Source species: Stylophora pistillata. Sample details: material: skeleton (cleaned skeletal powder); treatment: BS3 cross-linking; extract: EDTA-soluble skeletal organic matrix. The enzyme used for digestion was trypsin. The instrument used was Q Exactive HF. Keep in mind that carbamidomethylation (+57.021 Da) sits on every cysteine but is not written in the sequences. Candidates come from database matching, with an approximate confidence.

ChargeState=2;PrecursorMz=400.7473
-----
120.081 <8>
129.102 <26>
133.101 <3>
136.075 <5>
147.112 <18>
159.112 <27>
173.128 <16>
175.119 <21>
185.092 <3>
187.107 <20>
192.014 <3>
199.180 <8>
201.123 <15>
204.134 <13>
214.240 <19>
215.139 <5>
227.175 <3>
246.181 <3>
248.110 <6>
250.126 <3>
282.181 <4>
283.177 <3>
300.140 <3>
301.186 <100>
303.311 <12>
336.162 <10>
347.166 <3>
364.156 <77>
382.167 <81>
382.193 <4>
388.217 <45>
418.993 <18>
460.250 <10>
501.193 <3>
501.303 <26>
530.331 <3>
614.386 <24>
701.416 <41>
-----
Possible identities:
- VSIISPGK, high
Mods: none | Calculated monoisotopic mass: 799.4804 Da | Matched intensity: 57% | From protein: C3 and PZP-like alpha-2-macroglobulin domain-containing protein 8 (CPAMD8, A0A2B4SGM1) | Location: 851-858 | Protein's organism: Stylophora pistillata | Stretches of unproven order: none
Peak labels: 147.112: y1+ | 204.134: y2+ | 301.186: y3+ | 388.217: y4+ | 501.303: y5+ | 614.386: y6+ | 701.416: y7+ | 187.107: b2+ | 129.102: y1-H2O+ | 283.177: y3-H2O+ | 282.181: b3-H2O+ | 159.112: a2+ | 173.128: int(SI-CO) | 185.092: int(SP) | 199.180: int(II-CO) | 201.123: int(SI) | 227.175: int(II)